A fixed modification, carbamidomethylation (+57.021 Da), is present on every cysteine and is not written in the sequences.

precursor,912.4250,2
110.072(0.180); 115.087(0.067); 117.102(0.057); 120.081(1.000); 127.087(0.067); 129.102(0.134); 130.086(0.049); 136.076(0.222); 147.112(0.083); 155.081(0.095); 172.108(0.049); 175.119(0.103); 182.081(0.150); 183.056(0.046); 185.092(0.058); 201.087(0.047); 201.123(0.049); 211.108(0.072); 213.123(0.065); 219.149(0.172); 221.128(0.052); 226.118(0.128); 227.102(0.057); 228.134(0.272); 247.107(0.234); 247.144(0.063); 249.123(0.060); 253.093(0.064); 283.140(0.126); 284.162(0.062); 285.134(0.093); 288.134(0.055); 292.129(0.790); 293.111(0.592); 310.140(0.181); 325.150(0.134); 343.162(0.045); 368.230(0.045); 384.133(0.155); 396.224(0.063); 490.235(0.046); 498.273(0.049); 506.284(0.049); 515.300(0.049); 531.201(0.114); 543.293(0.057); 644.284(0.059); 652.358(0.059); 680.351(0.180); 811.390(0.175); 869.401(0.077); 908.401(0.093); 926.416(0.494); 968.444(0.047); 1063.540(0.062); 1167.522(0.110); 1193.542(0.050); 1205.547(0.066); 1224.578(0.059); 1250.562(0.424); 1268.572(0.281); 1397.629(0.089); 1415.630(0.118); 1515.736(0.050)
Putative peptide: GPQLFHMDPSGTFVQY [firm]
Explained intensity: 77% | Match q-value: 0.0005 | Precursor neutral mass: 1822.835 Da | Termini: one end was not made by the enzyme
Fragment assignments:
  120.081 Imm-F
  292.129 y2-H2O
  293.111 y2-NH3
  926.416 b8
  1250.562 b12-H2O
  1268.572 b12
  228.134 VQ internal
  136.076 Imm-Y
  310.140 y2
  110.072 Imm-H
  680.351 b6
  811.390 b7
  219.149 FV-CO internal
  384.133 HMD internal
  182.081 y1
  226.118 PQ internal
  283.140 b3
  1415.630 b13
  531.201 FHMD internal
  1167.522 b11
  155.081 b2
  285.134 FH internal
  908.401 b8-H2O
  1397.629 b13-H2O
  127.087 a2
  247.144 FV internal
  396.224 b4
  249.123 TF internal
  652.358 a6
  185.092 PS internal
  543.293 b5
  221.128 TF-CO internal
  515.300 a5
  343.162 PSGT internal
  368.230 a4

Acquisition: The study's record names Spodoptera frugiperda and Trichoplusia ni. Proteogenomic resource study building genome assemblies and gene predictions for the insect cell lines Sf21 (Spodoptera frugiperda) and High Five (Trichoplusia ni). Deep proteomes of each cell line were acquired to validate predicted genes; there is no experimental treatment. Sample conditions: strain: Sf21; material: cells; extract: tryptic peptides, high pH reversed-phase prefractionated; method: MaxQuant Andromeda peak list, HCD FTMS. enzyme=trypsin. The software merged each recognised isotope cluster into one peak at charge 1.